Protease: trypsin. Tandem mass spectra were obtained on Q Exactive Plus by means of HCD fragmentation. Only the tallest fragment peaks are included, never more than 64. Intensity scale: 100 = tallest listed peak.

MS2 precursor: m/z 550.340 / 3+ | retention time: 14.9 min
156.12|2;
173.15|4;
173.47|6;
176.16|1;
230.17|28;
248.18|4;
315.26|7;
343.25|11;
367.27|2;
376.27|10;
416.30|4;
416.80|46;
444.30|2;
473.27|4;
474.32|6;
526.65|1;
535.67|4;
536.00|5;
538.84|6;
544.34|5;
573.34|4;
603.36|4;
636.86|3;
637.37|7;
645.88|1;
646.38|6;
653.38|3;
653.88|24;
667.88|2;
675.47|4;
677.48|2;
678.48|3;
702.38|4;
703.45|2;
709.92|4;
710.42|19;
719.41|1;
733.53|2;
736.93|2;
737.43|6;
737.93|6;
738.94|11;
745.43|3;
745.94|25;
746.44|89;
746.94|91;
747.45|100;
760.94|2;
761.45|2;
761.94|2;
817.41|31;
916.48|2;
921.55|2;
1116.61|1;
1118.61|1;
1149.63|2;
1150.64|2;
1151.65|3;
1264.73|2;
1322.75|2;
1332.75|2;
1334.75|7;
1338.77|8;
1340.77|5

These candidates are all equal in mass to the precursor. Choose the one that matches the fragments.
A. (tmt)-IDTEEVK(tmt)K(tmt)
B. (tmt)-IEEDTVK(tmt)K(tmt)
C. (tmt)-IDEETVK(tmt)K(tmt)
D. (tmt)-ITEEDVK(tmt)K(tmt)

Answer: D ((tmt)-ITEEDVK(tmt)K(tmt)). b and y ions matched in the spectrum: 9 for A, 9 for B, 9 for C and 15 for D.

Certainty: confident, 99%
Fragment matches: 416.80 -> y3++ | 817.41 -> b5 | 230.17 -> whole tag | 653.88 -> y7++ | 343.25 -> b1 | 376.27 -> y1 | 315.26 -> a1 | 637.37 -> b7++ | 474.32 -> y4++ | 538.84 -> y5++ | 544.34 -> precursor-H2O+++ | 416.30 -> a2 | 573.34 -> b3 | 603.36 -> y6++ | 702.38 -> b4 | 444.30 -> b2 | 367.27 -> y2++ | 916.48 -> b6 | 733.53 -> y2